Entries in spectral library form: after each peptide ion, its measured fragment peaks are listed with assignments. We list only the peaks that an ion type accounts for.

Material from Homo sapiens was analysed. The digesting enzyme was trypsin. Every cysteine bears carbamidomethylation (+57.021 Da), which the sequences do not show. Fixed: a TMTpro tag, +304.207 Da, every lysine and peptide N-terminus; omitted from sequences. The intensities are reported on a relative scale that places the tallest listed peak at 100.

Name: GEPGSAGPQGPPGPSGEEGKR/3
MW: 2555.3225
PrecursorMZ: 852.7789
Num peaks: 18
175.1183 22 y1
226.1178 20 int(AGP)
305.2132 23 whole tag
362.2350 33 b1
463.2829 29 a2
491.2772 100 b2
582.3206 21 y8^2
645.3511 24 b4
664.4409 33 y3
732.3838 37 b5
803.4196 43 b6
860.4413 73 b7
861.4446 74 b7 M+1
1163.6310 24 y8
1220.6512 42 y9
1317.6986 60 y10
1414.7584 19 y11
1471.7762 31 y12
Match confidence: 0.99

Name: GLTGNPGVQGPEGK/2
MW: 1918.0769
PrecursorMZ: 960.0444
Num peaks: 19
155.0810 12 int(PG)
305.2134 30 whole tag
362.2349 48 b1
447.3242 19 a2
451.3181 22 y1
475.3185 45 b2
508.3403 59 y2
576.3660 35 b3
633.3877 23 b4
719.4355 30 a5
734.4351 53 y4
747.4308 100 b5
791.4565 73 y5
901.5045 30 b7
919.5133 11 y6
972.5804 19 a8
1000.5751 20 b8
1172.6558 35 y9
1185.6490 10 b10
Match confidence: 0.99

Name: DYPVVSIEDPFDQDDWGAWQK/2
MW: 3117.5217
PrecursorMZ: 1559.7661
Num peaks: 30
159.0911 6 imm(W)
305.2136 18 whole tag
360.1546 11 int(DPF)
420.2404 100 b1
451.3191 38 y1
488.2127 7 int(PFDQ)
555.3091 22 a2
562.3499 10 y2-NH3
579.3774 28 y2
583.3037 59 b2
603.2402 9 int(PFDQD)
680.3563 27 b3
718.2662 10 int(PFDQDD)
748.4288 5 y3-NH3
751.4298 25 a4
765.4566 30 y3
779.4244 59 b4
836.4940 14 y4
850.4968 9 a5
878.4926 36 b5
893.5154 21 y5
947.5143 20 b6-H2O
965.5253 19 b6
1060.5991 9 b7-H2O
1078.6086 7 b7
1079.5968 18 y6
1194.6176 6 y7
1309.6458 5 y8
1322.6768 20 b9
1796.8464 5 y12
Match confidence: 0.99